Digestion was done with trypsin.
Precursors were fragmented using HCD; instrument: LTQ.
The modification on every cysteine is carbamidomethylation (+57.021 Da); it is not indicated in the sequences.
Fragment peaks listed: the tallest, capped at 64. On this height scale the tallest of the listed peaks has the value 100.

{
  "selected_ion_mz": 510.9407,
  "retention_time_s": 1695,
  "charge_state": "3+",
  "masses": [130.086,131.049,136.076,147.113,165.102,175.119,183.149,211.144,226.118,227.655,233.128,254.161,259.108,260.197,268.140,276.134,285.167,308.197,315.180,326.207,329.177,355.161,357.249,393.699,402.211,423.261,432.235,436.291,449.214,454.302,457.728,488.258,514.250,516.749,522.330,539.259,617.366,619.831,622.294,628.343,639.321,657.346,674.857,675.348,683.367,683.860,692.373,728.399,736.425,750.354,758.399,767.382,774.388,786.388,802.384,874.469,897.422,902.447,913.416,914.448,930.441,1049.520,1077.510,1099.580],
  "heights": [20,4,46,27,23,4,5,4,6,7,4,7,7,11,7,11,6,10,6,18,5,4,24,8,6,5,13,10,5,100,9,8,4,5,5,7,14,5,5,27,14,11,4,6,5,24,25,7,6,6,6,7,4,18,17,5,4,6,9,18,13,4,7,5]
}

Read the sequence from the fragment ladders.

The precursor m/z of 510.9407 at charge 3+ translates to a neutral mass of 1529.800 Da.

Reading the y ions from the C-terminus, with water plus a proton (19.018) as the start:
y1 147.113: +128.095 = K
y2 260.197: +113.084 = L/I
y3 357.249: +97.052 = P
y4 454.302: +97.053 = P
y5 617.366: +163.064 = Y
y7 874.469: +257.103 = a gap that fits A + W, or C(+57.02) + P, or E + Q (order open)
y9 1099.580: +225.111 = a gap that fits P + Q (order open)
Going from the last y ion to the whole peptide (MH+): 431.23 = a stretch of undetermined residues

From a start of one proton (1.007), the b ions read from the N-terminal end:
b2 276.134: +275.127 = a gap that fits F + Q, or K + M(+15.99) (order open)
b3 432.235: +156.101 = R
b5 657.346: +225.111 = a gap that fits P + Q (order open)
b6 786.388: +129.042 = E
b7 914.448: +128.060 = Q
b8 1077.510: +163.062 = Y

These singly charged ions give only part of the sequence: {275.127}R{225.111}EQYPPLK. I and L are not distinguished.

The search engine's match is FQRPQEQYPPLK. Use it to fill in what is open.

275.127: FQ, 275.127 by calculation
225.111: PQ, 225.111 by calculation
Calculated mass 1529.799 Da; observed 1529.800 Da.

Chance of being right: 0.99
Ion assignments: y1-NH3 at 130.09 | imm Y at 136.08 | y1 at 147.11 | int(PL-CO) at 183.15 | int(PL) at 211.14 | int(PQ) at 226.12 | y4++ at 227.66 | int(RP) at 254.16 | b2-NH3 at 259.11 | y2 at 260.20 | b2 at 276.13 | int(QR) at 285.17 | int(PPL) at 308.20 | b5++ at 329.18 | int(PQE) at 355.16 | y3 at 357.25 | b6++ at 393.70 | b3 at 432.24 | y4-H2O at 436.29 | b7-NH3++ at 449.21 | y4 at 454.30 | b7++ at 457.73 | b8++ at 539.26 | y5 at 617.37 | y10-NH3++ at 619.83 | y10++ at 628.34 | b5 at 657.35 | y11-H2O++ at 683.37 | y11++ at 692.37 | y6-NH3 at 728.40 | a6 at 758.40 | b6 at 786.39 | y7 at 874.47 | b7-NH3 at 897.42 | b7 at 914.45 | a8 at 1049.52 | b8 at 1077.51 | y9 at 1099.58